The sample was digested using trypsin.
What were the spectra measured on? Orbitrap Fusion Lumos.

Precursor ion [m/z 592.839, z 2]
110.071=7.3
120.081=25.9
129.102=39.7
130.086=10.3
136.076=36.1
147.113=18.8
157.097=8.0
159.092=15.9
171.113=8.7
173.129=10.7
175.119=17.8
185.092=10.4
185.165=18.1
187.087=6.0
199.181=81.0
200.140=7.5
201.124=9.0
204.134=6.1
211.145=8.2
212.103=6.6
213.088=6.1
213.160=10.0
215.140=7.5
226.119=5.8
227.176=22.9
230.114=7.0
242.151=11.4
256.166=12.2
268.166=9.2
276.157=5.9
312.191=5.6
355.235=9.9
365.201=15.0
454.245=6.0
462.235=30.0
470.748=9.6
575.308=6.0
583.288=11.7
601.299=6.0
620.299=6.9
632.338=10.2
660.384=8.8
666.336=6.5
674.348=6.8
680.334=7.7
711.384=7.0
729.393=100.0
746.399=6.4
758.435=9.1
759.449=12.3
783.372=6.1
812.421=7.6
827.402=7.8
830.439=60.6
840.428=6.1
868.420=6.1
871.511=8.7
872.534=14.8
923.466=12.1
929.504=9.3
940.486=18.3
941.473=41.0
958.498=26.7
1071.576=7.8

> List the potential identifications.
IIQTPGLWEK (0.99)

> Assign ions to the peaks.
729.393 is y6+, 199.181 is a2+, 830.439 is y7+, 941.473 is y8-NH3+, 129.102 is y1-H2O+, 462.235 is y3+, 958.498 is y8+, 227.176 is b2+, 147.113 is y1+, 940.486 is y8-H2O+, 159.092 is W immonium, 365.201 is y6++, 583.288 is int(PGLWE), 242.151 is int(IQ), 130.086 is y1-NH3+, 632.338 is y5+, 355.235 is b3+, 470.748 is y8-H2O++, 268.166 is int(PGL), 171.113 is int(GL), 1071.576 is y9+, 812.421 is y7-H2O+, 230.114 is int(QT), 711.384 is y6-H2O+, 212.103 is int(QT-H2O), 454.245 is int(PGLW), 276.157 is y2+

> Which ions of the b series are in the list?
b2 and b3.

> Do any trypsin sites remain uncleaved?
No.